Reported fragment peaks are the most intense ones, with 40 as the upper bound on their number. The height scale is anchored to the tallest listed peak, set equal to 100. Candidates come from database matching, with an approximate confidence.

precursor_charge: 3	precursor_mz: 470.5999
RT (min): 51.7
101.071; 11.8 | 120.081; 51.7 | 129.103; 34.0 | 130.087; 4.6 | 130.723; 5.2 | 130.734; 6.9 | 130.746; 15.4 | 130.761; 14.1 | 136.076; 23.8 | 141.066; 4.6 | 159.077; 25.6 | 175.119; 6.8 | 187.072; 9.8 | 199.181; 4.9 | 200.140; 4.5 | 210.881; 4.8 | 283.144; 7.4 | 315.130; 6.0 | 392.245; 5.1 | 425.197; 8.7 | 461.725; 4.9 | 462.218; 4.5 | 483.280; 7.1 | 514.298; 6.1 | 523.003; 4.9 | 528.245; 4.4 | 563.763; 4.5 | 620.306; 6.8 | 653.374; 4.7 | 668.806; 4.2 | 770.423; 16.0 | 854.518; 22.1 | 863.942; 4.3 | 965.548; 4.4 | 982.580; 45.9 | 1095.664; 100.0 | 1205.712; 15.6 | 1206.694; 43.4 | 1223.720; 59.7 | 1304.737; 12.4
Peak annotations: 101.071 (Imm-Q) | 159.077 (a2) | 175.119 (y1) | 187.072 (b2) | 315.130 (b3) | 392.245 (y6(2+)) | 483.280 (y8-17(2+)) | 514.298 (y4) | 653.374 (y5-17) | 854.518 (y7) | 965.548 (y8-17) | 982.580 (y8) | 1095.664 (y9) | 1205.712 (y10-18) | 1206.694 (y10-17) | 1223.720 (y10)
Peptide: DAQLQALRPIER, 0.99
Formula: C60H104N20O19
Monoisotopic mass: 1408.7787 Da
Precursor error: -0.6 ppm
Bonds covered: 7 of 11
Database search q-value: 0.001
Protein: Adhesion G protein-coupled receptor L1 (ADGRL1, O94910)
Location: 585-596
Observed mass: 1408.778 Da

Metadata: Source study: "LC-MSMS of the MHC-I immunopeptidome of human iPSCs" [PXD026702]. The sample was taken from Homo sapiens. A protease was not used on the sample before the peptides were measured. These spectra were measured on Q Exactive HF.